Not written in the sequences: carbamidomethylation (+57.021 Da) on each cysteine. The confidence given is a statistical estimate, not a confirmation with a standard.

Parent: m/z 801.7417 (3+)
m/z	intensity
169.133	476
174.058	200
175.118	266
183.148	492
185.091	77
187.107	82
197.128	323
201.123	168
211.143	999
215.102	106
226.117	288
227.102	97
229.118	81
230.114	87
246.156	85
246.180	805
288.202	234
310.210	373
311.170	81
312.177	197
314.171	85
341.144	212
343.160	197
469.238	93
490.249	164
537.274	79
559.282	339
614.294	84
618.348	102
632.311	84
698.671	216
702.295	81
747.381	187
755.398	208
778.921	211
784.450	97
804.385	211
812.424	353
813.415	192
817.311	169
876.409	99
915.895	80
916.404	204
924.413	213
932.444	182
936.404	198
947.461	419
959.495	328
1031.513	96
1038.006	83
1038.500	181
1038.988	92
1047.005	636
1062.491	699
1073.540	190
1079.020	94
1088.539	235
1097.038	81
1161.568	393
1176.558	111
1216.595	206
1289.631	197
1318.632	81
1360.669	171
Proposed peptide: IPVPQDKYTAQVDAEEKEDVK via the M+1 peak (confidence 90%)
Modified residues: none
Matched intensity: 56%
Residues whose order the peaks leave open: I1-P2, P4-T9, A14-E15, E18-D19, V20-K21
Fragment annotation: [(169.133, "internal PV-CO"), (183.148, "a2"), (187.107, "internal VD-CO"), (197.128, "internal PV"), (211.143, "b2"), (215.102, "internal VD"), (226.117, "internal PQ"), (246.180, "y2"), (310.210, "b3"), (341.144, "internal PQD"), (343.160, "internal QVD"), (469.238, "internal PQDK"), (490.249, "y4"), (618.348, "y5"), (747.381, "y6"), (804.385, "y14-NH3++"), (947.461, "y8"), (1038.006, "y18-H2O++"), (1038.500, "y18-NH3++"), (1047.005, "y18++"), (1062.491, "y9"), (1079.020, "b19++"), (1161.568, "y10"), (1289.631, "y11"), (1360.669, "y12")]

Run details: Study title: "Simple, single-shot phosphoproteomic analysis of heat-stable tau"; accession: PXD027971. The study's record names Macaca mulatta and Rattus norvegicus. Heat-stable (boiled, high salt, beta-mercaptoethanol) brain lysate; DTT or TCEP reduction, iodoacetamide alkylation, trypsin digestion, C18 desalting; total or TiO2-enriched phosphopeptides; nanoAcquity C18 140 min gradient, Q Exactive Plus, top-20 DDA HCD. Recorded for this sample: material: dorsolateral prefrontal cortex; time: 19.5 years of age; age group: aged, low tau phosphorylation; extract: heat-stable fraction, total lysate (unenriched). Peptides were generated by digestion with trypsin.